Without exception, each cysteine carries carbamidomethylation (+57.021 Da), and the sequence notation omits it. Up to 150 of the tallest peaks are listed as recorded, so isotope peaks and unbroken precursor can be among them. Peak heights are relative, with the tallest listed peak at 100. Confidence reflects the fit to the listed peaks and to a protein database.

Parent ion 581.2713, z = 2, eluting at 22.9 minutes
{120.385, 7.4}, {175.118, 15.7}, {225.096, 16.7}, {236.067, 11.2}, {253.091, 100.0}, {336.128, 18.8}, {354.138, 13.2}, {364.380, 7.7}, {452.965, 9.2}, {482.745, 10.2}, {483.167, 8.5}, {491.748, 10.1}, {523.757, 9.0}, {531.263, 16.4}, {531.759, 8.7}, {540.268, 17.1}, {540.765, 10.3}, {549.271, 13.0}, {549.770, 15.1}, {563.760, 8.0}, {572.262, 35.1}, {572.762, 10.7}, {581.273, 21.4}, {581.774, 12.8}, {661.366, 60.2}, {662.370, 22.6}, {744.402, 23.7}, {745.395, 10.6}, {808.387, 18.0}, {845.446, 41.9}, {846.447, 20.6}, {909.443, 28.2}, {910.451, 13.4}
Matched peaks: y(1) +R 175.118, y(5) 661.366, y(6) +M[Oxidation] 808.387, y(7) +T 909.443, y(8)^2 +H 523.757, b(2) +DH 253.091, b(3) +T 354.138, y(6)-64 744.402, y(7)-64 845.446, b(3)-18 336.128, b(4)-18 483.167, a(2) 225.096, parent-64^2 549.271, parent-18^2 572.262, parent-64^2 M+1 549.770, parent-18^2 M+1 572.762, y(5) M+1 662.370, y(7)-64 M+1 846.447, y(7) M+1 910.451
Best hit: DHTM[Oxidation]PEFLR (prob. 99%)
PTMs: oxidation on M4; Elemental formula: C50H76N14O16S; Cleavages seen: 5 of 8; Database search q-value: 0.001; Neutral mass: 1160.528 Da

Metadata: The digestion used trypsin. Mass spectrometer Orbitrap Exploris 480, fragmentation HCD.